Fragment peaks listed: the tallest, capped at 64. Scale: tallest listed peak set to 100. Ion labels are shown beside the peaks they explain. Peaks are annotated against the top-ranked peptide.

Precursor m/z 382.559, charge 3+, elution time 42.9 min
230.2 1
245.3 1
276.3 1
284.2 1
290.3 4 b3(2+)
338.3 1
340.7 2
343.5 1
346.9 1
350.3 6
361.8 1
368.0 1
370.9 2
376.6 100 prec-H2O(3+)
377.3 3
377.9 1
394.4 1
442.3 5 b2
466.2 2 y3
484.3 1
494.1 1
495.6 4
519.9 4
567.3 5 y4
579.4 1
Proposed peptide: (tmt)-LVHTQYR, high
Theoretical neutral mass: 1144.6556 Da; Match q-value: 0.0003; Protein: LicD/FKTN/FKRP nucleotidyltransferase domain-containing protein (PAPYR_8571, A0ABQ8UG19); Position in protein: 711-717; Protein's organism: Paratrimastix pyriformis; Observed mass: 1144.655 Da; Order taken from the database: L1-V2, Q5-R7

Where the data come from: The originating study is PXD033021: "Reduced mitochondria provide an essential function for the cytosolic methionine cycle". The biological material was derived from Paratrimastix pyriformis. Experimental condition: material: cells; tmt channels: differential centrifugation subcellular fractions (LOPIT). enzyme=trypsin. The instrument was Orbitrap Fusion, and the fragmentation method was CID. Fragments were measured at unit resolution, so match them within 0.5 m/z.